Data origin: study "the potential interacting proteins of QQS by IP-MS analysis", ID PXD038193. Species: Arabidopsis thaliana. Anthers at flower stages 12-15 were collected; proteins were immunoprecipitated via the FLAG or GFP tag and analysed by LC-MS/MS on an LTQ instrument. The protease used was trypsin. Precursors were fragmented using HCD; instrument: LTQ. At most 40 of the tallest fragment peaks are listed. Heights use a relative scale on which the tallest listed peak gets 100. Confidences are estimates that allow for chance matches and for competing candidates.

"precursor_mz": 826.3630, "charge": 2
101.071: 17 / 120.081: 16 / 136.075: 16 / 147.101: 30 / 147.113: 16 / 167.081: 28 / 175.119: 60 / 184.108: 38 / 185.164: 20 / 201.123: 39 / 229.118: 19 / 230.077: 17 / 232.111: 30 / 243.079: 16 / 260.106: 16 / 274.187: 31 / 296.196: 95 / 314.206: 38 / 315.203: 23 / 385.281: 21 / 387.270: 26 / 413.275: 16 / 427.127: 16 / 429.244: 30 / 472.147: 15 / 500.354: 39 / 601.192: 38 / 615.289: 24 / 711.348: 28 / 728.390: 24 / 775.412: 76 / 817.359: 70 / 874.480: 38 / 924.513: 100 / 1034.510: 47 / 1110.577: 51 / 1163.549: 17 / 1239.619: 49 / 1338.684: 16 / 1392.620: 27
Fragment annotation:
175.119	y1
274.187	y2
387.270	y3
500.354	y4
775.412	y6
874.480	y7
1034.510	y8
1163.549	y9
1392.620	y11
260.106	b2
243.079	b2-NH3
472.147	b4-NH3
601.192	b5-NH3
101.071	a1
232.111	a2
817.359	precursor-H2O^2
229.118	DL internal
230.077	DN internal
Suggested sequence: QMDNEC[Carbamidomethyl]VC[Carbamidomethyl]DLLVR
Estimated confidence: high, 99%
Precursor error: -3.0 ppm | Matched intensity: 45% | Neutral mass: 1650.711 Da
Apparently also in the isolation window: LSLVEGEPVLGENPAK/2 at m/z 826.45, with y1 147.113, b2 201.123, b3 314.206, y3 315.203, b4 413.275, y4 429.244, y7 728.390, y9 924.513, y11 1110.577, y12 1239.619, y13 1338.684